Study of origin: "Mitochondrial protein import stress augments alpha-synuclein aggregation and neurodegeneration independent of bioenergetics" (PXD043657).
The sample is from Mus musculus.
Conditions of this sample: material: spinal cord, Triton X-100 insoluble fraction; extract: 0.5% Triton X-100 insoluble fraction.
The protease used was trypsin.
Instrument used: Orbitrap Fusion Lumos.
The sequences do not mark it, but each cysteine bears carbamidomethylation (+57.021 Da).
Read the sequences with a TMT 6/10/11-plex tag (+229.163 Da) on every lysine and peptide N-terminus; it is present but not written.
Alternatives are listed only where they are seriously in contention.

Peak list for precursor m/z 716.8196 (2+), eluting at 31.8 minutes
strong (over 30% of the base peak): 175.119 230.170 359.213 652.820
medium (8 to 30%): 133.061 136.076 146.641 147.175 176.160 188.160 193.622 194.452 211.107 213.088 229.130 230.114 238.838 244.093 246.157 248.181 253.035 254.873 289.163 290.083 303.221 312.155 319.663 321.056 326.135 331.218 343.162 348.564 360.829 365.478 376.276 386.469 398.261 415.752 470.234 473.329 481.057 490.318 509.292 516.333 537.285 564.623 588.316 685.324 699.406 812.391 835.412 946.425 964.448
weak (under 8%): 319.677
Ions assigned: [(230.170, "tag ion"), (175.119, "y1"), (359.213, "b1"), (331.218, "a1"), (946.425, "b6-H2O"), (136.076, "immonium Y"), (964.448, "b6"), (835.412, "b5")]
Proposed peptide: EPYSEEM[+15.9949]M[+15.9949]R
Certainty: good
Formula: C56[13C]4H94N13[15N]O22S2
Matched intensity: 33%
Bond coverage: 4 of 8
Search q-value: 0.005
Protein: Tight junction protein 1 (Tjp1, P39447)
Residues: 1006-1014
Measured neutral mass: 1431.625 Da